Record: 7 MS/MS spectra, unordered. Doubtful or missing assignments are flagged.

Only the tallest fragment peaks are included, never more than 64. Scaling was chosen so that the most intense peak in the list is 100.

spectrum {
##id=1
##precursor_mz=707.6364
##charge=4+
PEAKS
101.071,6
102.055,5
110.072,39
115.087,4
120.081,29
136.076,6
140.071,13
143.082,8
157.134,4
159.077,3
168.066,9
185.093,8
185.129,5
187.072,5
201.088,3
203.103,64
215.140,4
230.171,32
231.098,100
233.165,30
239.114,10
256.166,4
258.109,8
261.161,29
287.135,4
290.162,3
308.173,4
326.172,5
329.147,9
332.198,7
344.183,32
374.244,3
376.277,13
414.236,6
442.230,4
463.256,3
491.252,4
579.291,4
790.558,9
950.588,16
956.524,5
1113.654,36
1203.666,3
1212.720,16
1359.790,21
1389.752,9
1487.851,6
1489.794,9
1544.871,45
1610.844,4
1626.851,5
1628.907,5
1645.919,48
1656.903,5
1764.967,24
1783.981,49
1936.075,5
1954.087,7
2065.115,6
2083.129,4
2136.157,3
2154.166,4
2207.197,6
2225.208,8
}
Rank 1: TELFIAAEGIHTGQFVYC(+57.02)GK(+229.16)K(+229.16)
Certainty: high
Chemical formula: C124[13C]8H205N29[15N]2O35S | Calculated mass: 2826.5144 Da | Mass error: +0.7 ppm | Explained intensity: 80% | Order not fixed by the main ion series: T1-E2, I5-H11, G19-K20
Ions assigned: 101.071 = Imm-Q, 102.055 = Imm-E, 110.072 = Imm-H, 115.087 = int AA-CO, 120.081 = Imm-F, 136.076 = Imm-Y, 143.082 = int AA, 157.134 = int IA-CO, 159.077 = int TG, 185.129 = int IA, 187.072 = int EG, 201.088 = int AE, 203.103 = a2, 230.171 = cleaved tag, 231.098 = b2, 233.165 = int LF-CO, 239.114 = int HT, 256.166 = int IAA, 258.109 = int AEG, 261.161 = int LF, 287.135 = int TGQ, 308.173 = int GIH, 326.172 = b3-H2O, 329.147 = int AAEG, 332.198 = int FIA, 344.183 = b3, 374.244 = int LFI, 376.277 = y1, 463.256 = a4, 491.252 = b4, 790.558 = y3, 950.588 = y4, 1113.654 = y5, 1212.720 = y6, 1359.790 = y7, 1487.851 = y8, 1544.871 = y9, 1645.919 = y10, 1764.967 = y11-H2O, 2065.115 = y14-NH3

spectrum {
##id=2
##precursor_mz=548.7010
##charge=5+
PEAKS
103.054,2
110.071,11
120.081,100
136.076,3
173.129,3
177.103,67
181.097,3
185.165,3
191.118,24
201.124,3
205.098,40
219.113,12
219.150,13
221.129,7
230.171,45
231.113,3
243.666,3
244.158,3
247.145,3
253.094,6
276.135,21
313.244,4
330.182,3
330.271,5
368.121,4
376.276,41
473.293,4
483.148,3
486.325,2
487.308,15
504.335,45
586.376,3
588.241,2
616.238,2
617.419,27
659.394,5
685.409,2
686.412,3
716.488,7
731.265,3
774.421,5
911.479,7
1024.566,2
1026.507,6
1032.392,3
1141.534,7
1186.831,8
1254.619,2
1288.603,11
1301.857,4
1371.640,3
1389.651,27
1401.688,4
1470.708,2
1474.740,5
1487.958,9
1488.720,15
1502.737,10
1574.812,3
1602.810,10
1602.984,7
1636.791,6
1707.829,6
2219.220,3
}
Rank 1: GFAFVTFDDHDSVDK(+229.16)IVIQK(+229.16)
Certainty: high
Chemical formula: C121[13C]8H197N27[15N]2O36 | Calculated mass: 2738.4685 Da | Mass error: +0.0 ppm | Explained intensity: 74% | Order not fixed by the main ion series: G1-F2, F4-H10, S12-V13, K15-I16
Ions assigned: 110.071 = Imm-H, 120.081 = Imm-F, 173.129 = int VT-CO, 177.103 = a2, 191.118 = int FA-CO, 201.124 = int VT, 205.098 = b2, 219.113 = int FA, 219.150 = int FV-CO, 230.171 = cleaved tag, 244.158 = y2-NH3++, 247.145 = int FV, 253.094 = int DH, 276.135 = b3, 368.121 = int DDH, 376.276 = y1, 473.293 = int DK(+229.16), 483.148 = int DDHD, 486.325 = y2-H2O, 487.308 = y2-NH3, 504.335 = y2, 586.376 = int DK(+229.16)I, 617.419 = y3, 659.394 = int SVDK(+229.16), 716.488 = y4, 1186.831 = y6, 1301.857 = y7, 1487.958 = y9, 1602.984 = y10

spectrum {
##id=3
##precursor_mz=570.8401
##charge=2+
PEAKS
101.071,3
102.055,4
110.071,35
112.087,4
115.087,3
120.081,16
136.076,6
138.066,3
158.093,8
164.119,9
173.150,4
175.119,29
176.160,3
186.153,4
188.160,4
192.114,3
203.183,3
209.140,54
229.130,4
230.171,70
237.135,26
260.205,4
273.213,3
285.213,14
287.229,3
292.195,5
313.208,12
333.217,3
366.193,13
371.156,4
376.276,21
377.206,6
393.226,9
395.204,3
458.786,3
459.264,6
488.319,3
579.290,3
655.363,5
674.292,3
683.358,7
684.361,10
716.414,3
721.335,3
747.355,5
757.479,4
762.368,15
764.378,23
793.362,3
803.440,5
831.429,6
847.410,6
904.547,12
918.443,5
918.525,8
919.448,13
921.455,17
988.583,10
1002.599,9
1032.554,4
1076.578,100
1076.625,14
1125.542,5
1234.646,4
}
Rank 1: HVFGQPVK(+229.16)
Certainty: low
Ions assigned: 101.071 = Imm-Q, 110.071 = Imm-H, 120.081 = Imm-F, 209.140 = a2, 230.171 = cleaved tag, 237.135 = b2, 366.193 = b3-H2O, 376.276 = y1, 757.479 = y5, 904.547 = y6

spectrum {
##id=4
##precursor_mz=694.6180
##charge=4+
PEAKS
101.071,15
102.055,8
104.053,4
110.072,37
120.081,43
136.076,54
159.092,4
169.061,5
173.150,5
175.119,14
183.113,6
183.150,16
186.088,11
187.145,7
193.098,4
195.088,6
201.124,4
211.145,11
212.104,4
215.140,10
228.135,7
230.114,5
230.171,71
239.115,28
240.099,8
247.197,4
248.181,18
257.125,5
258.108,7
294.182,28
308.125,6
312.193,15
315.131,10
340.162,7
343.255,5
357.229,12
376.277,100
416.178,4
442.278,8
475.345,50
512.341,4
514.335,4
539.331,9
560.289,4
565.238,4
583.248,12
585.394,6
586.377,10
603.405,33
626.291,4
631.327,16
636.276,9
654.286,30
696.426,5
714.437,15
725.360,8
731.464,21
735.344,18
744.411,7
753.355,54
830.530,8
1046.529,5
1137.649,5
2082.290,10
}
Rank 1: THTQDAVPLTLGQEFSGYVQQVK(+229.16)
Certainty: high
Chemical formula: C121[13C]4H196N31[15N]O39 | Calculated mass: 2774.4442 Da | Mass error: -0.5 ppm | Explained intensity: 84% | Order not fixed by the main ion series: T1-H2, Q4-D5, P8-F15, S16-Y18
Ions assigned: 101.071 = Imm-Q, 102.055 = Imm-E, 110.072 = Imm-H, 120.081 = Imm-F, 136.076 = Imm-Y, 183.150 = int PL-CO, 186.088 = int GQ, 187.145 = int LT-CO, 211.145 = int PL, 212.104 = int TQ-H2O, 215.140 = int LT, 228.135 = int VQ, 230.114 = int TQ, 230.171 = cleaved tag, 239.115 = b2, 240.099 = int QE-H2O, 257.125 = int QQ, 258.108 = int QE, 294.182 = int PLT-H2O, 308.125 = int SGY, 312.193 = int PLT, 315.131 = int QDA, 340.162 = b3, 376.277 = y1, 416.178 = int TQDA, 475.345 = y2, 565.238 = b5-H2O, 583.248 = b5, 585.394 = y3-H2O, 586.377 = y3-NH3, 603.405 = y3, 626.291 = a6, 636.276 = b6-H2O, 654.286 = b6, 714.437 = y4-NH3, 725.360 = a7, 731.464 = y4, 735.344 = b7-H2O, 753.355 = b7, 830.530 = y5, 1046.529 = b10-H2O, 1137.649 = y8

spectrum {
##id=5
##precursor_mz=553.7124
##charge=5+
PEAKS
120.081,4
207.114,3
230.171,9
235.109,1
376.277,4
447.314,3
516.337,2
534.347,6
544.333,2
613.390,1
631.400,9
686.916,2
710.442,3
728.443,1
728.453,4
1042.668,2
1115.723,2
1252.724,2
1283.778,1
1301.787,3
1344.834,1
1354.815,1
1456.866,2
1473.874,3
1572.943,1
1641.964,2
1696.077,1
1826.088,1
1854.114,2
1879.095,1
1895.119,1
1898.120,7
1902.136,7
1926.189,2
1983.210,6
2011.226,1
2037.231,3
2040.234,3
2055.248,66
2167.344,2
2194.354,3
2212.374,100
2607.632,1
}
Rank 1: ETGK(+229.16)LK(+229.16)GEATVSFDDPPSAK(+229.16)
Certainty: high
Chemical formula: C114[13C]12H205N26[15N]3O39 | Calculated mass: 2763.5263 Da | Mass error: -0.3 ppm | Explained intensity: 21% | Order not fixed by the main ion series: E1-K6, G7-E8, S12-D15
Ions assigned: 120.081 = Imm-F, 230.171 = cleaved tag, 376.277 = y1, 447.314 = y2, 516.337 = y3-H2O, 534.347 = y3, 613.390 = y4-H2O, 631.400 = y4, 686.916 = b9++, 710.442 = y5-H2O, 728.453 = y5, 1115.723 = b6, 1283.778 = b8-H2O, 1301.787 = b8, 1354.815 = b9-H2O, 1473.874 = b10, 1572.943 = b11, 1641.964 = b12-H2O

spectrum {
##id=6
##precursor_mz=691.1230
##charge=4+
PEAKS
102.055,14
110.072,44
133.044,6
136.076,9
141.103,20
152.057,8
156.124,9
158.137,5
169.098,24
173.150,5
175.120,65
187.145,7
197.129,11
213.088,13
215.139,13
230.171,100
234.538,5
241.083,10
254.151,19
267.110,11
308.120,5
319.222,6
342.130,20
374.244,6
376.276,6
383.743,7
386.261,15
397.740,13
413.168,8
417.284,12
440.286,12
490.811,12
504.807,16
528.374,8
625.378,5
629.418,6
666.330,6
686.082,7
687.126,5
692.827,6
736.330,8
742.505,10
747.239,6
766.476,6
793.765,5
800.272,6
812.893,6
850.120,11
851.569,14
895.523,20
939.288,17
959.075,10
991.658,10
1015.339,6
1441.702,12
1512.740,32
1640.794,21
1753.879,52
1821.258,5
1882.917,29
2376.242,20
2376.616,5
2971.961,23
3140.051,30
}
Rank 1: LTGIK(+229.16)HELQANC(+57.02)YEEVK(+229.16)DR
Certainty: fairly high
Chemical formula: C114[13C]8H199N31[15N]2O37S | Calculated mass: 2760.4634 Da | Mass error: -0.2 ppm | Explained intensity: 52% | Order not fixed by the main ion series: L1-T2, G3-K5, N11-D18
Ions assigned: 102.055 = Imm-E, 110.072 = Imm-H, 133.044 = Imm-C(cam), 136.076 = Imm-Y, 175.120 = y1, 187.145 = a2, 197.129 = b2-H2O, 215.139 = b2, 230.171 = cleaved tag, 254.151 = b3-H2O, 440.286 = b6++, 504.807 = b7++, 528.374 = int GIK(+229.16), 625.378 = b9++, 629.418 = int TGIK(+229.16), 742.505 = b5, 1441.702 = y9, 1512.740 = y10, 1640.794 = y11, 1753.879 = y12, 1882.917 = y13

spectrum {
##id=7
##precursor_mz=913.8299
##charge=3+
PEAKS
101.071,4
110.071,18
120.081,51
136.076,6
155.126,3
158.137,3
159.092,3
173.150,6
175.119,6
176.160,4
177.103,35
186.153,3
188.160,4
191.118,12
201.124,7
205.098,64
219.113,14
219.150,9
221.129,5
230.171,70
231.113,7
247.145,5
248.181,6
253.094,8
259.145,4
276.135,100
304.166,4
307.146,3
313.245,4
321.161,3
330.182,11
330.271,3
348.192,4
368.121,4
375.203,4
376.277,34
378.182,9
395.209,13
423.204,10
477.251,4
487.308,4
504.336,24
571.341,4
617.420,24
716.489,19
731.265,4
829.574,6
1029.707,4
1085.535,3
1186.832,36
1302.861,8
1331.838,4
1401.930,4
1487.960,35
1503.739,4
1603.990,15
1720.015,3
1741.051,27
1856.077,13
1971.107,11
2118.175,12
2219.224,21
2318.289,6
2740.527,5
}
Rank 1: GFAFVTFDDHDSVDK(+229.16)IVIQK(+229.16)
Certainty: high
Chemical formula: C121[13C]8H197N27[15N]2O36 | Calculated mass: 2738.4685 Da | Mass error: -0.2 ppm | Explained intensity: 72% | Order not fixed by the main ion series: G1-F2, V5-D11, S12-D14
Ions assigned: 101.071 = Imm-Q, 110.071 = Imm-H, 120.081 = Imm-F, 177.103 = a2, 191.118 = int FA-CO, 201.124 = int VT, 205.098 = b2, 219.113 = int FA, 219.150 = int FV-CO, 230.171 = cleaved tag, 247.145 = int FV, 253.094 = int DH, 276.135 = b3, 330.182 = int FVT-H2O, 348.192 = int FVT, 368.121 = int DDH, 376.277 = y1, 395.209 = a4, 423.204 = b4, 487.308 = y2-NH3, 504.336 = y2, 617.420 = y3, 716.489 = y4, 829.574 = y5, 1186.832 = y6, 1487.960 = y9

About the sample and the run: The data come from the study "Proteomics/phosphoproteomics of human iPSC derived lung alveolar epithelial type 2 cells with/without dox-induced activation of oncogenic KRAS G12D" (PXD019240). Organism(s): Homo sapiens. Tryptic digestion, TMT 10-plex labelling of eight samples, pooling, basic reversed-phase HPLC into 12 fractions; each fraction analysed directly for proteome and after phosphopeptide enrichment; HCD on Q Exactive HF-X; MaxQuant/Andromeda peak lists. Digest: trypsin. Instrument: Q Exactive HF-X. The peak lists were processed by MaxQuant, which moves fragments of known charge to their 1+ m/z.